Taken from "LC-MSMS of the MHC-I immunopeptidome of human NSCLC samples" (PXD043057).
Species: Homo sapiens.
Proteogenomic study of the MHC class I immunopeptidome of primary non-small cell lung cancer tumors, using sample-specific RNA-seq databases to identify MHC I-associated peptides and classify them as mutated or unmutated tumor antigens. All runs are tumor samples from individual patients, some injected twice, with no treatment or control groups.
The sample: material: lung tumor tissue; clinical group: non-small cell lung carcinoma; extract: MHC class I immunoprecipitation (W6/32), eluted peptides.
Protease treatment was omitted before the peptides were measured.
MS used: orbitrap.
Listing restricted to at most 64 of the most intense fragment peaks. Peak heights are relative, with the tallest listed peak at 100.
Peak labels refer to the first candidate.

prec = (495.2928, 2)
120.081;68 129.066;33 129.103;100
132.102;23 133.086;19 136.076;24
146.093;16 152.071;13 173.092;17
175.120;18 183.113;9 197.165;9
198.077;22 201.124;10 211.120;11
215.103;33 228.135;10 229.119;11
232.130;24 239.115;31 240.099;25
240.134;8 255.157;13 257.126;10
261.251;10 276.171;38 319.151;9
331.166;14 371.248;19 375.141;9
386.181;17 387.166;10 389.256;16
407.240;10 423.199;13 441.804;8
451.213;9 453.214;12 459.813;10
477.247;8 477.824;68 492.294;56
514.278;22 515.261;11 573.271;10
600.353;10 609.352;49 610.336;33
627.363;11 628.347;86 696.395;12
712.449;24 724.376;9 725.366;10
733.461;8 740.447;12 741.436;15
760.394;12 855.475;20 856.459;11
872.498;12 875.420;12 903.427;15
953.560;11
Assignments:
232.130  y2 +NV
733.461  y6
257.126  b2 +QQ
872.498  b7
215.103  y2-NH3
239.115  b2-H2O
240.099  b2-NH3
386.181  b3-H2O
387.166  b3-NH3
514.278  b4-H2O
515.261  b4-NH3
627.363  b5-H2O
628.347  b5-NH3
740.447  b6-H2O
741.436  b6-NH3
855.475  b7-NH3
389.256  int. FKI
120.081  Imm-F
Candidates, best first:
1. QQFKILNV (90%)
Chemical formula: C46H76N12O12 | Calculated mass: 988.5706 Da | Bond coverage: 3 of 7 | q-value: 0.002 | From protein: Regulator of nonsense transcripts 2 (UPF2, Q9HAU5) | Position in protein: 1181-1188 | Protein's organism: Homo sapiens | Order not fixed by the main ion series: F3-L6